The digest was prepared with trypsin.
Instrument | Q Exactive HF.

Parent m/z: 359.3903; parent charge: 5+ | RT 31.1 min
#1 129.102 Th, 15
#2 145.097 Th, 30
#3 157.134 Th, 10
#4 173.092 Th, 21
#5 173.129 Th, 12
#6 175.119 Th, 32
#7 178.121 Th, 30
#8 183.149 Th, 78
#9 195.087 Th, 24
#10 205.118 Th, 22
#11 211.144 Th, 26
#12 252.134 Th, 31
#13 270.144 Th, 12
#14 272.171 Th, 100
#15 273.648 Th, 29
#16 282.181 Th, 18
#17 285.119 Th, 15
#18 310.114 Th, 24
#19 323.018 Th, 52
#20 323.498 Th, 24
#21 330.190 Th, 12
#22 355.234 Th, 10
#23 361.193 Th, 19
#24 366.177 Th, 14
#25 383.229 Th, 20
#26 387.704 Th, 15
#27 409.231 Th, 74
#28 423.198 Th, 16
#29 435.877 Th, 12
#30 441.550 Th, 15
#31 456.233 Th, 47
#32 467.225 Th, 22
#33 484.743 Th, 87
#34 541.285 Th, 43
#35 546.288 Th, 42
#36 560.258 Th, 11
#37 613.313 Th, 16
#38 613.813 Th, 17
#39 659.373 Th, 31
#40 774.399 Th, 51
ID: ATPIANGSLGHDIHHPR, probability 99%
Mods: none; Precursor error: +1.3 ppm; Explained intensity: 84%; Bond coverage: 13 of 16; Peptide ends: one end was not made by the enzyme; Stretches of unproven order: A1-T2, A5-N6, G7-S8
Annotation: 145.10 is a2, 173.09 is b2, 175.12 is y1, 183.15 is int(PI-CO), 195.09 is int(GH), 205.12 is y3++, 211.14 is int(PI), 252.13 is b3-H2O, 270.14 is b3, 272.17 is y2, 273.65 is y4++, 282.18 is int(PIA), 310.11 is int(GHD), 323.50 is y8+++, 330.19 is y5++, 355.23 is a4, 361.19 is y9+++, 366.18 is int(HDI), 383.23 is b4, 387.70 is y6++, 409.23 is y3, 423.20 is int(LGHD), 456.23 is y7++, 484.74 is y8++, 541.29 is y9++, 546.29 is y4, 613.31 is y11++, 613.81 is y11++ isotope, 659.37 is y5, 774.40 is y6